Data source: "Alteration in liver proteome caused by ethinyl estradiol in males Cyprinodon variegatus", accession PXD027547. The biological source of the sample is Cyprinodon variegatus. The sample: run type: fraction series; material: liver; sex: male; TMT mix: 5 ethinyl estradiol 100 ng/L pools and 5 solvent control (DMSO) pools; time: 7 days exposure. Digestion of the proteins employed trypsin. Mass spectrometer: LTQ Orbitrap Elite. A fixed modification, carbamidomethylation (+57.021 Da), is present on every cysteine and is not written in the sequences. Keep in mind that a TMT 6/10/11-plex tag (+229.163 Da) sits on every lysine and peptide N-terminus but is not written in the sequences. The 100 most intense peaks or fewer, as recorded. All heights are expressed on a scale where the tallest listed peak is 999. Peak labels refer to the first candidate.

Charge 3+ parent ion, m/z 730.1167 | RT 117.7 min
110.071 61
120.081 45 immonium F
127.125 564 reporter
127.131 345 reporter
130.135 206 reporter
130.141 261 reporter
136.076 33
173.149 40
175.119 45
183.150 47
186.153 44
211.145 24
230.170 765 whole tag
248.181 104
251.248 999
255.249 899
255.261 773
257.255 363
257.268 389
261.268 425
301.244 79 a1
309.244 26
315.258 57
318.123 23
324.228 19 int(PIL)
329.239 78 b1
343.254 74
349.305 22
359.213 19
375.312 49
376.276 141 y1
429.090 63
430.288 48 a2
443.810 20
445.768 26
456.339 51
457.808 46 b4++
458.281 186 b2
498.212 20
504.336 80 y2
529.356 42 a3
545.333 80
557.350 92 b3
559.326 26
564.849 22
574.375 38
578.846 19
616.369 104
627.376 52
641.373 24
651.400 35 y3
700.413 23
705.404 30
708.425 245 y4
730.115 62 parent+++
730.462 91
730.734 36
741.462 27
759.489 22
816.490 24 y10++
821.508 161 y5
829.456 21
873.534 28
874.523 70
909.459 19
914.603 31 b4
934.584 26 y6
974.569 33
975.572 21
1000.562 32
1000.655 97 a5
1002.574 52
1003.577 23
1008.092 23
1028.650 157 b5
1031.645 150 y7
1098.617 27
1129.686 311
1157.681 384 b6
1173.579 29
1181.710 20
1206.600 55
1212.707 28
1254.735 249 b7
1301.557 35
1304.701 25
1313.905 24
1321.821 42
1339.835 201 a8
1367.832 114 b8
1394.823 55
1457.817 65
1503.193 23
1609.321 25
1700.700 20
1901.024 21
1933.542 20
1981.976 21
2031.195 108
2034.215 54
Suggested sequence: VEVKNEPILGFQK (0.99)
Chemical formula: C93[13C]12H173N20[15N]3O26
Theoretical neutral mass: 2187.3236 Da
Precursor error: +2.1 ppm
Intensity explained: 43%
Measured neutral mass: 2187.328 Da
Termini: one end was not made by the enzyme